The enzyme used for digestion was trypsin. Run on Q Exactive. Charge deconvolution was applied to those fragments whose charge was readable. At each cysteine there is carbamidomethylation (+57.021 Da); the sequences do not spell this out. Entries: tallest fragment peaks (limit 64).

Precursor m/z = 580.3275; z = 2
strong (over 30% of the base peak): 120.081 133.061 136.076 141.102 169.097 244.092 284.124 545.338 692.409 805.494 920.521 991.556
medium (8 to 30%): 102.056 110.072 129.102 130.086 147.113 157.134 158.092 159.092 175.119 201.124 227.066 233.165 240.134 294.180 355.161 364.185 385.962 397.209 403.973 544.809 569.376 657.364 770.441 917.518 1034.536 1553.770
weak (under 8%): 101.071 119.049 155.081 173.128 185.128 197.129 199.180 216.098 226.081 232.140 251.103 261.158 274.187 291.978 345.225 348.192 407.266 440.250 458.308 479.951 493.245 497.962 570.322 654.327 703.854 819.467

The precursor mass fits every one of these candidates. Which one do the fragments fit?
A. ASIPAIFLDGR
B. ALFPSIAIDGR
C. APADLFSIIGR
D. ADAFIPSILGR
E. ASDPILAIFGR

Option C, APADLFSIIGR. b and y ions matched in the spectrum: 4 for A, 4 for B, 13 for C, 6 for D and 3 for E.

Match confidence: 99%
Peaks accounted for: y1 +R 175.12; y2 +G 232.14; y3 +I 345.23; y4 +I 458.31; y5 +S 545.34; y6 +F 692.41; y7 +L 805.49; y8 +D 920.52; y9 +A 991.56; y10^2 +P 544.81; b2 +AP 169.10; b3 +A 240.13; b4 +D 355.16; y1-17 158.09; a2 141.10; int SI-28 173.13; int SI 201.12; int LF-28 233.17; int LF 261.16; int PAD 284.12; int LFS 348.19; int PADL 397.21; immonium F 120.08